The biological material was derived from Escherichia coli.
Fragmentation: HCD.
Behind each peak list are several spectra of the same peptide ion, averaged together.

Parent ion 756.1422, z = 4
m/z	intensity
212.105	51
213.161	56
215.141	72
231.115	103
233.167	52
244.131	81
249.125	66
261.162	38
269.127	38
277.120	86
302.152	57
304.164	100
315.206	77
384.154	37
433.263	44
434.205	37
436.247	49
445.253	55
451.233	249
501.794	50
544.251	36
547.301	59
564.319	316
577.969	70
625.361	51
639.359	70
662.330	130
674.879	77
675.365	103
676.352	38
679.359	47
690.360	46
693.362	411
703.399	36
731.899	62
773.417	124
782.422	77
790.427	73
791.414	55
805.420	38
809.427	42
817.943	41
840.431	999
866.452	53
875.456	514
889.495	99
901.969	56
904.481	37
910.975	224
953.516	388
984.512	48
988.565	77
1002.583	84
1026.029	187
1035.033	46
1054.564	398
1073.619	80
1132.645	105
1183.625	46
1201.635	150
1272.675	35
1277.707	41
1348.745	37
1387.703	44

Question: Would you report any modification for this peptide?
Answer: None.

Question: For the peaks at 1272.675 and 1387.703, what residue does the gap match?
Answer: Delta = 115.028; match: aspartate (D) (residue mass 115.027).

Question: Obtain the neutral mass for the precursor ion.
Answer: Subtract 1.00728 from the m/z and multiply the result by 4: 3020.540 Da.

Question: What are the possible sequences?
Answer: RLYNDKVIAGFAGGTADAFTLFELFER [secure, 99%]

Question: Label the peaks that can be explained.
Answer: 213.161 (internal VI) | 215.141 (internal TL) | 231.115 (internal FT-H2O) | 233.167 (internal LF-CO) | 244.131 (internal DK) | 249.125 (internal FT) | 261.162 (internal LF) | 277.120 (internal FE) | 304.164 (y2) | 433.263 (b3) | 434.205 (y3-NH3) | 436.247 (b7-H2O++) | 445.253 (b7++) | 451.233 (y3) | 501.794 (b8++) | 547.301 (b4) | 564.319 (y4) | 639.359 (b11++) | 662.330 (b5) | 674.879 (b12++) | 690.360 (b20+++) | 693.362 (y5) | 731.899 (b14++) | 782.422 (b15++) | 790.427 (b6) | 809.427 (b16-NH3++) | 817.943 (b16++) | 840.431 (y6) | 866.452 (b17-H2O++) | 875.456 (b17++) | 889.495 (b7) | 901.969 (b18-H2O++) | 910.975 (b18++) | 953.516 (y7) | 984.512 (b19++) | 1002.583 (b8) | 1026.029 (b20-H2O++) | 1035.033 (b20++) | 1054.564 (y8) | 1073.619 (b9) | 1183.625 (y9-H2O) | 1201.635 (y9) | 1272.675 (y10) | 1277.707 (b11) | 1348.745 (b12) | 1387.703 (y11)

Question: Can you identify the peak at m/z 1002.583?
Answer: The peak at m/z 1002.583 belongs to b8, i.e. the first 8 residues (RLYNDKVI), charge 1+.

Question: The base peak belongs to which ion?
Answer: The identity of the m/z 840.431 peak is y6: the last 6 residues (FELFER), charge 1+.

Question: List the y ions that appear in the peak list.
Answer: y2, y3, y4, y5, y6, y7, y8, y9, y10 and y11.

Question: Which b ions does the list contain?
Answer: b3, b4, b5, b6, b7, b8, b9, b11, b12, b14, b15, b16, b17, b18, b19 and b20.